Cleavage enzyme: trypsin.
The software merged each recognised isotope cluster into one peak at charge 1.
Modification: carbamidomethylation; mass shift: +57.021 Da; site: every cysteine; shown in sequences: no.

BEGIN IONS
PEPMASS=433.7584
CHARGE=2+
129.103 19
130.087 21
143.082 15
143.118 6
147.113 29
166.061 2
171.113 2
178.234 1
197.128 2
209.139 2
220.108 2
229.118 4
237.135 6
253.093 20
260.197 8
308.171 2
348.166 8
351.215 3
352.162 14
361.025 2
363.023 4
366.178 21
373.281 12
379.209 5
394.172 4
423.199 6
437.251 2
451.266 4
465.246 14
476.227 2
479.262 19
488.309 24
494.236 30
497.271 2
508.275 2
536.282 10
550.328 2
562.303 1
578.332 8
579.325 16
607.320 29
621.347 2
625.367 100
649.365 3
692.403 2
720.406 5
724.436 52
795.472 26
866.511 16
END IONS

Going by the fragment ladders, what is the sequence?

A neutral mass of 865.502 Da follows from the precursor at m/z 433.7584 with charge 2+.

Series: y; read from: C-terminus; start: water plus a proton (19.018):
y1 147.113: +128.095 = K
y2 260.197: +113.084 = L/I
y3 373.281: +113.084 = L/I
y4 488.309: +115.028 = D
y5 625.367: +137.058 = H
y6 724.436: +99.069 = V
y7 795.472: +71.036 = A
The last y ion falls 71.04 short of MH+, which corresponds to A

b series | from N-terminus | start H+ (1.007):
b2 143.082: +142.075 = a mass that would fit A + A
b4 379.209: +236.127 = tentatively H + V, order unknown
b5 494.236: +115.027 = D
b6 607.320: +113.084 = L/I
b7 720.406: +113.086 = L/I
Whole peptide (MH+, less water) minus the last b ion: 128.09 = K

So the match is AAVHDLLK, and its mass works out to 865.502 Da. The steps do not tell L from I, so the letters chosen there are not shown by the ladders.

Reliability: secure
Peak annotations: 129.103 y(1)-18 | 130.087 y(1)-17 | 143.082 b(2) | 143.118 internal AV-28 | 147.113 y(1) | 171.113 internal AV | 209.139 internal VH-28 | 229.118 internal DL | 237.135 internal VH | 253.093 internal HD | 260.197 y(2) | 308.171 internal AVH | 351.215 a(4) | 352.162 internal VHD | 366.178 internal HDL | 373.281 y(3) | 379.209 b(4) | 423.199 internal AVHD | 465.246 internal VHDL | 476.227 b(5)-18 | 479.262 internal HDLL | 488.309 y(4) | 494.236 b(5) | 579.325 a(6) | 607.320 b(6) | 625.367 y(5) | 720.406 b(7) | 724.436 y(6) | 795.472 y(7) | 866.511 prec